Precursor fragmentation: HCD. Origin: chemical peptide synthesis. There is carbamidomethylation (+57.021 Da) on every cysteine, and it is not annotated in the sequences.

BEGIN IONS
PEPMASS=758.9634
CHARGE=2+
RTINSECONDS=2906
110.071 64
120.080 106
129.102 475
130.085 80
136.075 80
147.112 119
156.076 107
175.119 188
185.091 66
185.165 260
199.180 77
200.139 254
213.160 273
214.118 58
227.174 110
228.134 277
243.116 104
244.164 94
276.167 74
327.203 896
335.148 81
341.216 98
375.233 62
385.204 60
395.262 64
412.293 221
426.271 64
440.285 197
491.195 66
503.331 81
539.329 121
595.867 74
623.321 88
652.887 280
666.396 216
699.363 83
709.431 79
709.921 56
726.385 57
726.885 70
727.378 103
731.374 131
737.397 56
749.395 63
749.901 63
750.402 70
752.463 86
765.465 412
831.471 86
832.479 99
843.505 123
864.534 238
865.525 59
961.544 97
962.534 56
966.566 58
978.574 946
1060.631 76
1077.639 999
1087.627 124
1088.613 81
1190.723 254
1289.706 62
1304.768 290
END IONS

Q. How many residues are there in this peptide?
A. 13 residues.

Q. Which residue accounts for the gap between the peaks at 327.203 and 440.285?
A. The two peaks differ by 113.082; this matches leucine or isoleucine (L/I), residue mass 113.084.

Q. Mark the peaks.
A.
175.12  y1 +R
276.17  y2 +T
375.23  y3 +V
503.33  y4 +K
666.40  y5 +Y
765.47  y6 +V
864.53  y7 +V
978.57  y8 +N
1077.64  y9 +V
539.33  y9 2+
1190.72  y10 +I
595.87  y10 2+
1304.77  y11 +N
652.89  y11 2+
709.43  y12 2+ +L
213.16  b2 +VL
327.20  b3 +N
440.29  b4 +I
752.46  b7 +VNV
961.54  y8-NH3
185.17  a2
412.29  a4
200.14  int(LN-CO)
214.12  int(VN)
228.13  int(LN)
341.22  int(LNI)
426.27  int(IVNV)
136.08  immonium Y

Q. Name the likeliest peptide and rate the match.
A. VLNIVNVVYKVTR - very high, 99%

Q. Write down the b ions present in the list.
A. b2, b3, b4 and b7.

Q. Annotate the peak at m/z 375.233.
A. The ion observed at m/z 375.233 is y3. It represents the last 3 residues (VTR), charge 1+.

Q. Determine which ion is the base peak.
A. mz=1077.639; ion=y9; description=the last 9 residues (VNVVYKVTR), charge 1+

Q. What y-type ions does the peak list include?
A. y1, y2, y3, y4, y5, y6, y7, y8, y9, y10, y11 and y12.